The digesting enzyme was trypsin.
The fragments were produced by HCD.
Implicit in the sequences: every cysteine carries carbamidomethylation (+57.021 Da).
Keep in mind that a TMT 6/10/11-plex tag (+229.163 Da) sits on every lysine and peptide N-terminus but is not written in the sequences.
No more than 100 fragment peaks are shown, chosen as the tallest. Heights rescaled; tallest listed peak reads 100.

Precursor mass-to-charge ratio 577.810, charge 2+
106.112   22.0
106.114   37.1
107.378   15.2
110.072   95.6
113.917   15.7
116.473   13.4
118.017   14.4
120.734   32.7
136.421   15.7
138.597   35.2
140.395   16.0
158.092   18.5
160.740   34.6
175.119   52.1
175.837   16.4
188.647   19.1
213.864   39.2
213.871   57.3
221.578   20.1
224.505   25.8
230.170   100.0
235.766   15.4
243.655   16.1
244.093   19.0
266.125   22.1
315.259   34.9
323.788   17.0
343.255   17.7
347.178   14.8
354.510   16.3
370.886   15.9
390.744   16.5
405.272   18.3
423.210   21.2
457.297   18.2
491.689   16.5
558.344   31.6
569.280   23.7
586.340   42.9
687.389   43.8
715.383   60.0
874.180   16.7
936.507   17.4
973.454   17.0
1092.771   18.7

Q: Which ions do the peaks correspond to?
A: 175.119 (y1), 569.280 (y4), 343.255 (b1), 457.297 (b2), 586.340 (b3), 715.383 (b4), 158.092 (y1-NH3), 423.210 (y3-NH3), 315.259 (a1), 558.344 (a3), 687.389 (a4), 110.072 (imm H), 230.170 (intact tag)

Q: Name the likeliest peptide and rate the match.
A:
1. LNEEHQR (fairly high, 90%)